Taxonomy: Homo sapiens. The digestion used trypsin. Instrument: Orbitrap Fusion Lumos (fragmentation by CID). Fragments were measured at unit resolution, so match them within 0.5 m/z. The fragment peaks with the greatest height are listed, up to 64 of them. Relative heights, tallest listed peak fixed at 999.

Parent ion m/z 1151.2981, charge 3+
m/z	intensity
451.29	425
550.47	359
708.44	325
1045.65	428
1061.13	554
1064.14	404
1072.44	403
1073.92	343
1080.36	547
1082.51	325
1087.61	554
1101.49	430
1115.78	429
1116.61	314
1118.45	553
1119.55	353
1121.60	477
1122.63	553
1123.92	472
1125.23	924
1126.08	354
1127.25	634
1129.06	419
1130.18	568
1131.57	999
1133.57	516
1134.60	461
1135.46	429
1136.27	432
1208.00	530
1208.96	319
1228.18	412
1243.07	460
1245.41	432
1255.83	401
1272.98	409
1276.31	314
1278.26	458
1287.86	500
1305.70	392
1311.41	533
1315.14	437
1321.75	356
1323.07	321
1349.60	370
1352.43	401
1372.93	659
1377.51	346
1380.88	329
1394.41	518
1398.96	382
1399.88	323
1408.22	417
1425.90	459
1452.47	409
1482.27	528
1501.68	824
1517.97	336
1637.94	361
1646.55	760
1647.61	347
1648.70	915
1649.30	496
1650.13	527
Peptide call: (+304.21)-LQQELEFLEVQEEYIK(+304.21)DEQK(+304.21) isolated at M+1
Certainty: 30%
Other possibilities: (+304.21)-LQQELEFLEVQ(+0.98)EEYIK(+304.21)DEQK(+304.21), probability 15%
Either deamidation, or the instrument picked a heavier isotope.
Neutral mass: 3450.872 Da (M+1 peak)
Annotation (first sequence):
451.29 y1
708.44 y3
1045.65 b6
1073.92 y12^2+
1130.18 y13^2+
1255.83 y5
1305.70 b8
1315.14 b16^2+